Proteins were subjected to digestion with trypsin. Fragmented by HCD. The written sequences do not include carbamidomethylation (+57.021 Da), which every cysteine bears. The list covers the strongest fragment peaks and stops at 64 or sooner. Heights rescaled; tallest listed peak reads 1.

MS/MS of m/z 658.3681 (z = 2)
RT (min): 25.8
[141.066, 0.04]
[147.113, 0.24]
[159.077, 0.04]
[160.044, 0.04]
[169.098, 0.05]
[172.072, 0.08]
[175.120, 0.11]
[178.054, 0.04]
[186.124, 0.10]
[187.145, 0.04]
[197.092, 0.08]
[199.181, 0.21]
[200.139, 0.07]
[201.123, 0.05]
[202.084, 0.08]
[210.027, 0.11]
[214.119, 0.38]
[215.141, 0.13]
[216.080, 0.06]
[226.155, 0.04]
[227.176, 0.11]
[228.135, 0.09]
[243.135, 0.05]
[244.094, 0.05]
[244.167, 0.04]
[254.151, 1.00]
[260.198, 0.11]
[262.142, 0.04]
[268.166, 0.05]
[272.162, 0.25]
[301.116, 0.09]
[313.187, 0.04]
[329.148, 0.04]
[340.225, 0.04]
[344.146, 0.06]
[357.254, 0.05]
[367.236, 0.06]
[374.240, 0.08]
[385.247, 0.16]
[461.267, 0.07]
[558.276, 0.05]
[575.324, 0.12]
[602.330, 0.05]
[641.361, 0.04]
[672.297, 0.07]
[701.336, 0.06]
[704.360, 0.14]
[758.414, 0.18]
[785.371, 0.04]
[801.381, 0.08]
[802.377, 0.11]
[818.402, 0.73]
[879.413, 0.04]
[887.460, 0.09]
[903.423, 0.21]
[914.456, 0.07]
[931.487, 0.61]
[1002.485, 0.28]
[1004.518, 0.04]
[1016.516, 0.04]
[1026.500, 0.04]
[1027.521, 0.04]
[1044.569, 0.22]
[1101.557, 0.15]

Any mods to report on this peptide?
None to report.

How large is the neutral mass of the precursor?
Computed: 1314.722 Da. Method: (m/z − 1.00728) × 2.

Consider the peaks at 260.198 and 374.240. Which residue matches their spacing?
The gap equals 114.042 and corresponds to asparagine (N), which has a residue mass of 114.043.

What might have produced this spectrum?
{"GTLLINENSNIK": 0.99}

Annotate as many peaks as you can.
m/z 254.151: b3-H2O+
m/z 818.402: y7+
m/z 931.487: y8+
m/z 272.162: b3+
m/z 147.113: y1+
m/z 1044.569: y9+
m/z 199.181: internal LL-CO
m/z 385.247: b4+
m/z 704.360: y6+
m/z 215.141: internal TL
m/z 227.176: internal LL
m/z 260.198: y2+
m/z 228.135: internal IN
m/z 202.084: internal NS
m/z 374.240: y3+
m/z 801.381: y7-NH3+
m/z 200.139: internal IN-CO
m/z 914.456: y8-NH3+
m/z 367.236: b4-H2O+
m/z 244.094: internal NE
m/z 141.066: b2-H2O+
m/z 159.077: b2+
m/z 244.167: a3+
m/z 187.145: internal TL-CO
Further peaks fit a co-eluting peptide: VNVDEVGGEALGR/2 at m/z 657.84, with y1+ 175.120, b2+ 214.119, b3+ 313.187, y6+ 602.330, y8+ 758.414, y9+ 887.460, y10+ 1002.485, y11+ 1101.557